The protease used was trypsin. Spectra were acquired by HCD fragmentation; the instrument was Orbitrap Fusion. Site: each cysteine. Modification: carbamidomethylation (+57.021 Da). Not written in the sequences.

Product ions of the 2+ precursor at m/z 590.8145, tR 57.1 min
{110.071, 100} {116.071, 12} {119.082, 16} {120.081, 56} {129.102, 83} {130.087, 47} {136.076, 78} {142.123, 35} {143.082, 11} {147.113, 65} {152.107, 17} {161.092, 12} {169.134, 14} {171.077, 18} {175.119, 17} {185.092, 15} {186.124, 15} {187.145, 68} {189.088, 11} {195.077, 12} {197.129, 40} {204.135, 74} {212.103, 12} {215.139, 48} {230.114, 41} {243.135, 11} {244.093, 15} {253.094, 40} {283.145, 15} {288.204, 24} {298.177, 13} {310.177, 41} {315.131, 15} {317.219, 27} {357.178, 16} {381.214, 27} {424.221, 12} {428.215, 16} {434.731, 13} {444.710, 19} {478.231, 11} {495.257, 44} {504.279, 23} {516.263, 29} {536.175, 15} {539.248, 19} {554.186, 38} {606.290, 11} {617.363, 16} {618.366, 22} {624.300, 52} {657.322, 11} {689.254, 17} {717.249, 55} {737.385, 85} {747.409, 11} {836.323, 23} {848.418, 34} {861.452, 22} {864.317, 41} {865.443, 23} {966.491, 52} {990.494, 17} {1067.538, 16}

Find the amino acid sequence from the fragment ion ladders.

The precursor at m/z 590.8145, charge 2+, has a neutral mass of 1179.614 Da.

Take water plus a proton (19.018) as the start and read the y series from the C-terminus:
y1 147.113: +128.095 = K
y2 310.177: +163.064 = Y
y3 381.214: +71.037 = A
y4 495.257: +114.043 = N
y5 624.300: +129.043 = E
y6 737.385: +113.085 = L/I
y7 865.443: +128.058 = Q
y8 966.491: +101.048 = T
y9 1067.538: +101.047 = T
Intact peptide (MH+) less the final y ion: 113.08 = L/I

The matching peptide is LTTQLENAYK; 1179.614 Da is its calculated mass. Telling L from I takes more than these masses.

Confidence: 0.99
Labelled peaks: 737.385 -> y_6, 129.102 -> y_1-H2O, 136.076 -> Y immonium, 187.145 -> a_2, 147.113 -> y_1, 624.300 -> y_5, 966.491 -> y_8, 215.139 -> b_2, 130.087 -> y_1-NH3, 495.257 -> y_4, 230.114 -> internal-TQ, 310.177 -> y_2, 197.129 -> b_2-H2O, 848.418 -> y_7-NH3, 381.214 -> y_3, 865.443 -> y_7, 1067.538 -> y_9, 428.215 -> internal-LENA, 357.178 -> internal-LEN, 244.093 -> internal-EN, 315.131 -> internal-ENA, 298.177 -> b_3-H2O, 424.221 -> y_7-H2O++, 212.103 -> internal-TQ-H2O, 243.135 -> internal-LE, 606.290 -> y_5-H2O, 478.231 -> y_4-NH3
Likely co-fragmented peptide: HDGEDYFIGK [z=2] - 204.135 -> y_2, 253.094 -> b_2, 317.219 -> y_3, 554.186 -> b_5, 717.249 -> b_6, 864.317 -> b_7